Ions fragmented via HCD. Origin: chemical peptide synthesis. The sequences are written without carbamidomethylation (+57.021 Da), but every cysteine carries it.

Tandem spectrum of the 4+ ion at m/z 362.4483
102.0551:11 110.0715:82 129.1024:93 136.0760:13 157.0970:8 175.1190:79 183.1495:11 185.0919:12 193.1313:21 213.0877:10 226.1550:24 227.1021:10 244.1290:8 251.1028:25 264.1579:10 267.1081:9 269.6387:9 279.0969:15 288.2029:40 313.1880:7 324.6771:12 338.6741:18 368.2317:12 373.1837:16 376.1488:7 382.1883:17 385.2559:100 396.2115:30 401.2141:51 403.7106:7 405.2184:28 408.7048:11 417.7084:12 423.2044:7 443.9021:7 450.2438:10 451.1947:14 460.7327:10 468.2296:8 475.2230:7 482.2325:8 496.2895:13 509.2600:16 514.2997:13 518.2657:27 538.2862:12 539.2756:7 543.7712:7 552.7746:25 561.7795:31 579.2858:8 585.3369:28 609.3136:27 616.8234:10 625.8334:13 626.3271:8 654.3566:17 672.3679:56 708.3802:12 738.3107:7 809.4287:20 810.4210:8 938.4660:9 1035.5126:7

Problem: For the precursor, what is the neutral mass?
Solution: Neutral mass: 1445.764 Da; formula: (m/z − 1.00728) × 4.

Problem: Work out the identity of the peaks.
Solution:
- y1+, 175.1190
- y2+, 288.2029
- y3+, 385.2559
- y3++, 193.1313
- y4+, 514.2997
- y5+, 585.3369
- y6+, 672.3679
- y7+, 809.4287
- y7++, 405.2184
- y8+, 938.4660
- y9+, 1035.5126
- y9++, 518.2657
- y10++, 561.7795
- y11++, 625.8334
- y3-NH3+, 368.2317
- y4-H2O+, 496.2895
- y6-H2O+, 654.3566
- y7-H2O++, 396.2115
- y8-H2O++, 460.7327
- y9-H2O++, 509.2600
- y10-H2O++, 552.7746
- y11-H2O++, 616.8234
- internal-SP-CO, 157.0970
- internal-SP, 185.0919
- internal-PK, 226.1550
- internal-PE, 227.1021
- internal-EH, 267.1081
- internal-PKS, 313.1880
- internal-SPEH, 451.1947
- immonium E, 102.0551
- immonium H, 110.0715

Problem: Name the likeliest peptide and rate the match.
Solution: VPKSPEHSAEPIR (99%)

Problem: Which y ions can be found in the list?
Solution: y1, y2, y3, y4, y5, y6, y7, y8, y9, y10 and y11.

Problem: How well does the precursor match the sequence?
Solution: The calculated m/z is 362.4479, so the error is +1.0 ppm.

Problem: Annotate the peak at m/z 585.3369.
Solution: m/z 585.3369 is labelled y5+, which refers to the last 5 residues (AEPIR), charge 1+.

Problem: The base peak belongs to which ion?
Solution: The identity of the m/z 385.2559 peak is y3+: the last 3 residues (PIR), charge 1+.